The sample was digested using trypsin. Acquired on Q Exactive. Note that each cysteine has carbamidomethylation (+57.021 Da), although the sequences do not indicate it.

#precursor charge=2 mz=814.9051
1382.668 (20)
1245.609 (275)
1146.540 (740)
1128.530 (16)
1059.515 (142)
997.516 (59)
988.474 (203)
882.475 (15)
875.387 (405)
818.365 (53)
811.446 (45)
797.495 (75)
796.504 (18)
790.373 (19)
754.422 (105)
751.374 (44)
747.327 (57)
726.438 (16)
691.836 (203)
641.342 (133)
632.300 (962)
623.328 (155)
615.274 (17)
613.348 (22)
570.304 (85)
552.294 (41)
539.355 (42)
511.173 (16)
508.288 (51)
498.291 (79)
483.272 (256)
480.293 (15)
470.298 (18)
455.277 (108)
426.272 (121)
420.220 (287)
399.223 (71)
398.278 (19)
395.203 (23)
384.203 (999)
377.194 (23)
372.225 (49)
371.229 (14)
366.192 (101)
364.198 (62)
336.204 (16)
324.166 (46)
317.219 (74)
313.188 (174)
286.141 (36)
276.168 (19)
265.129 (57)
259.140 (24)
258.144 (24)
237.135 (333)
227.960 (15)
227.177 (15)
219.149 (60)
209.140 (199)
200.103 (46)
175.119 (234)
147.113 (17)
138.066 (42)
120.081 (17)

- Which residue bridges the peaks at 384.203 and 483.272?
  The difference is 99.069, which corresponds to valine (V), residue mass 99.068.

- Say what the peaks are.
  - y1 +R, 175.12
- y4 +SAS, 420.22
- y6 +PD, 632.30
- y7 +D, 747.33
- y8 +A, 818.37
- y9 +G, 875.39
- y10 +I, 988.47
- y11 +A, 1059.52
- y12 +S, 1146.54
- y13 +V, 1245.61
- y14 +H, 1382.67
- y14(2+), 691.84
- b3 +FVH, 384.20
- b4 +V, 483.27
- b5 +S, 570.30
- b6 +A, 641.34
- b7 +I, 754.42
- b8 +G, 811.45
- b10 +AD, 997.52
- y6-NH3, 615.27
- y12-H2O, 1128.53
- b3-H2O, 366.19
- b5-H2O, 552.29
- b6-H2O, 623.33
- a2, 219.15
- a4, 455.28
- a6, 613.35
- internal VH-CO, 209.14
- internal VH, 237.14
- internal VSA, 258.14
- internal AIGA, 313.19
- internal HVS, 324.17
- internal VHV, 336.20
- internal VSAI, 371.23
- internal HVSA, 395.20
- immonium F, 120.08

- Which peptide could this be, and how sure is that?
  FVHVSAIGADPDSASR (99%)

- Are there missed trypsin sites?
  Count: 0.

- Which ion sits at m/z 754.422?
  m/z 754.422 = b7; the first 7 residues (FVHVSAI), charge 1+.

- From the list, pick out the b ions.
  b3, b4, b5, b6, b7, b8 and b10.